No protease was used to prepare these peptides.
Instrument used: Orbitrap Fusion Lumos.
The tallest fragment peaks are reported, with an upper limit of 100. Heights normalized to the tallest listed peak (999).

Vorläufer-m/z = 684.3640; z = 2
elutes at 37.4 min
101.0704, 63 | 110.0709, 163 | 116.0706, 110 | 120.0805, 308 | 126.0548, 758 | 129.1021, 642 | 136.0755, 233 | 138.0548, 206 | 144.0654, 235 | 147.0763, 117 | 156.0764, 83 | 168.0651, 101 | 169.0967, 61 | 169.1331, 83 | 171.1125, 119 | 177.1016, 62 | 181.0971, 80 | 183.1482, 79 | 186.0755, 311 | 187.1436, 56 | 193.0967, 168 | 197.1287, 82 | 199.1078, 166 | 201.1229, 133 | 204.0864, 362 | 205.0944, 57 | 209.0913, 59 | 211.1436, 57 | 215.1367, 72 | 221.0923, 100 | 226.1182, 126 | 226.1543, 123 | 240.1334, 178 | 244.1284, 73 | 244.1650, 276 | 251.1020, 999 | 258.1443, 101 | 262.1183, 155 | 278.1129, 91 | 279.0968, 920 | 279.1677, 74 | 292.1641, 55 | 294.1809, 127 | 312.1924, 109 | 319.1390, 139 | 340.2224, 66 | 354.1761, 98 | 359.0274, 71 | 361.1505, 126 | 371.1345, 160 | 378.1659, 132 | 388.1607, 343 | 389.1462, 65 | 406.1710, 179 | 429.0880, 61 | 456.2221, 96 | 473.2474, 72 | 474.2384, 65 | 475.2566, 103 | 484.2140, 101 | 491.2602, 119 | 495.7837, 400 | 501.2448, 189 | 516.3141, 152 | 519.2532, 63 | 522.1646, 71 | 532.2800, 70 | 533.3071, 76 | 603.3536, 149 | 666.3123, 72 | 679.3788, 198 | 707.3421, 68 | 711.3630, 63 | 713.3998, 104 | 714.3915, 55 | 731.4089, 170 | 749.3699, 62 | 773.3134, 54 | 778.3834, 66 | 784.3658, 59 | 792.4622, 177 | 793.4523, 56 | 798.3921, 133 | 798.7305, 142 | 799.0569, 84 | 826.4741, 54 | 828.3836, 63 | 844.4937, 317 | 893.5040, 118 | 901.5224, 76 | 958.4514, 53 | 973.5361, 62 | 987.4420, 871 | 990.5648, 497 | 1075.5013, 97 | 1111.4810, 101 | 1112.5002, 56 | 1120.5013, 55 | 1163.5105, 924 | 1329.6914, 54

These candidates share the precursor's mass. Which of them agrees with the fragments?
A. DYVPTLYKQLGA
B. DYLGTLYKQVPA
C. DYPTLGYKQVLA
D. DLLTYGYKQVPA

DYVPTLYKQLGA (A).

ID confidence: secure
Ion assignments: Q immonium 101.0704, Y immonium 136.0755, y2 147.0763, a2 251.1020, b2 279.0968, PTL-H2O internal 294.1809, PTL internal 312.1924, b3 378.1659, PTLY internal 475.2566, y9²⁺ 495.7837, y5 516.3141, LYKQ internal 533.3071, PTLYK internal 603.3536, y6 679.3788, PTLYKQ internal 731.4089, y7 792.4622, y8 893.5040, y9-NH3 973.5361, y9 990.5648